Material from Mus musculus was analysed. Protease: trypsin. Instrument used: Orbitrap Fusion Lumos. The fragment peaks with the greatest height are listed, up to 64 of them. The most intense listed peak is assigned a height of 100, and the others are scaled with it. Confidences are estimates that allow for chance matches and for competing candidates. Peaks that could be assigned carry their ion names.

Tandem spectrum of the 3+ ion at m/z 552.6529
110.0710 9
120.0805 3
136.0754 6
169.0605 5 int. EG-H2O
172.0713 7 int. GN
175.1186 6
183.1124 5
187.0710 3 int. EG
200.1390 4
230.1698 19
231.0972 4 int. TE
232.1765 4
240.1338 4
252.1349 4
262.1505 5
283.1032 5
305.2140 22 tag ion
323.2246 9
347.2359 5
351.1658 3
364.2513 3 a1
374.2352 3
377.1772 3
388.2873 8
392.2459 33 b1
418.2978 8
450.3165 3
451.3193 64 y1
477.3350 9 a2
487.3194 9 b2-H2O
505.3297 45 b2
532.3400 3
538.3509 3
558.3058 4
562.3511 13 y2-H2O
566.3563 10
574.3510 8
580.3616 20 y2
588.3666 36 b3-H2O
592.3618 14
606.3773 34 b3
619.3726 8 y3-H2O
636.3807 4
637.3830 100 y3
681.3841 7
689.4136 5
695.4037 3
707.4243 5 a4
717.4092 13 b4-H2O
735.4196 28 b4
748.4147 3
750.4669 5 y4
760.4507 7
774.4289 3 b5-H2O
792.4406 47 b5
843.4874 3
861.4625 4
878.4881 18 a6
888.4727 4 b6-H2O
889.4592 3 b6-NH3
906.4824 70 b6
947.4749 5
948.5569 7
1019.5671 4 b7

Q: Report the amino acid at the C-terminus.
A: Lysine, written K.

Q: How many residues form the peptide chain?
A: 10 residues in total.

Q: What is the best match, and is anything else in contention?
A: (+304.21)-SITEGNIGEK(+304.21)
How sure: firm, 99%

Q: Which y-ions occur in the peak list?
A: y1, y2, y3 and y4.

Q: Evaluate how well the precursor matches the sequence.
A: Error in ppm: -1.1 (calculated m/z 552.6535).